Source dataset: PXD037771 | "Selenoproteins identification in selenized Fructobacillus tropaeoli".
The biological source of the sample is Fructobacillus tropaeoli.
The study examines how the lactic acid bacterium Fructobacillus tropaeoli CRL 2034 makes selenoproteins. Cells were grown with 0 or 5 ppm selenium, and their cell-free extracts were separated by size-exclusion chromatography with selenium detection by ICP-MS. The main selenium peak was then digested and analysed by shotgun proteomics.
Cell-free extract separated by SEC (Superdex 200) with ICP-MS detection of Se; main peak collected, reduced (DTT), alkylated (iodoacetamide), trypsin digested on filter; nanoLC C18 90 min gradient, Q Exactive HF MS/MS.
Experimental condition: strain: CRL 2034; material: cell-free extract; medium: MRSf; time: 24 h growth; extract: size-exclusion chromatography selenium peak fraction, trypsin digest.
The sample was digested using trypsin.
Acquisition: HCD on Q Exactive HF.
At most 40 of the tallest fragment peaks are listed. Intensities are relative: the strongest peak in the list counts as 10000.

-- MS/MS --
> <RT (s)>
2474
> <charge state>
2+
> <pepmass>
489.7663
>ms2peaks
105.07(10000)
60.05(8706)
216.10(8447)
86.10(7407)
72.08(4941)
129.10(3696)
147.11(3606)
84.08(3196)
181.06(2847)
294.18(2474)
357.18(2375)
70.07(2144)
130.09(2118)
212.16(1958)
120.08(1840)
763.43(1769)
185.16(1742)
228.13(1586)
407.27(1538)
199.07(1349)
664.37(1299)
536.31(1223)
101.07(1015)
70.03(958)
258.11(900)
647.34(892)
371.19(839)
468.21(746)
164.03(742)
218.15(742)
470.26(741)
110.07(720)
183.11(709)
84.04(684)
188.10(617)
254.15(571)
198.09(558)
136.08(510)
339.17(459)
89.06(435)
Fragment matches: [(147.11, "y1+ +K"), (294.18, "y2+ +F"), (407.27, "y3+ +L"), (536.31, "y4+ +E"), (664.37, "y5+ +Q"), (763.43, "y6+ +V"), (216.10, "b2+ +SQ"), (129.10, "y1-H2O+"), (130.09, "y1-NH3+"), (647.34, "y5-NH3+"), (198.09, "b2-H2O+"), (199.07, "b2-NH3+"), (60.05, "a1+"), (188.10, "a2+"), (228.13, "internal QV"), (258.11, "internal QE"), (339.17, "internal VQE-H2O"), (357.18, "internal VQE"), (371.19, "internal QEL"), (470.26, "internal VQEL"), (72.08, "imm. V"), (84.04, "imm. E-H2O"), (84.08, "imm. K-NH3"), (86.10, "imm. L/I"), (101.07, "imm. Q"), (120.08, "imm. F")]
Plausible peptides: {"SQVQELFK": 0.99}
Modifications: none | Error: -0.2 ppm | Matched intensity: 72% | Cleavages seen: 6 of 7 | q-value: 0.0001